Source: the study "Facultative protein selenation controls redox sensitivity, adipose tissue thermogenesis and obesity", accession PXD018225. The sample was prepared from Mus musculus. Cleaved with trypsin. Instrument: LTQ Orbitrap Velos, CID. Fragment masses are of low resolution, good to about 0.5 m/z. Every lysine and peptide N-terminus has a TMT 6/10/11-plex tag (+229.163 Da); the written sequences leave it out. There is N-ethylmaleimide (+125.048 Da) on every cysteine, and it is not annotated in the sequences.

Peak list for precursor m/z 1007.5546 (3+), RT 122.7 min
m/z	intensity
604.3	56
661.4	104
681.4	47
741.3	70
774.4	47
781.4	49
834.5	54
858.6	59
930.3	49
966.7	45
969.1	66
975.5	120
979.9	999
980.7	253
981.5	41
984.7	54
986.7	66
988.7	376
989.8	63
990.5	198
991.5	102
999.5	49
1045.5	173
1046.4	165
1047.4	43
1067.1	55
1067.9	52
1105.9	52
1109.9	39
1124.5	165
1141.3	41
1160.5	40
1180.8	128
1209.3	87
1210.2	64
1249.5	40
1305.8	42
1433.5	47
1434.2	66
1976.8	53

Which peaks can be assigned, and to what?
988.7	y14^2 or b13^2
1045.5	b7 or y8
1180.8	b17^2
661.4	y4
1209.3	b18^2
858.6	b11^2
604.3	y3
930.3	b6
1305.8	y10

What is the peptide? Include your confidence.
MYYSGVDPTKDIFTGLIGPMK
Probability: 99%

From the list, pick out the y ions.
y3, y4 and y10.

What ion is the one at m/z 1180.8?
m/z 1180.8 corresponds to b17^2, i.e. the first 17 residues (MYYSGVDPTKDIFTGLI), charge 2+.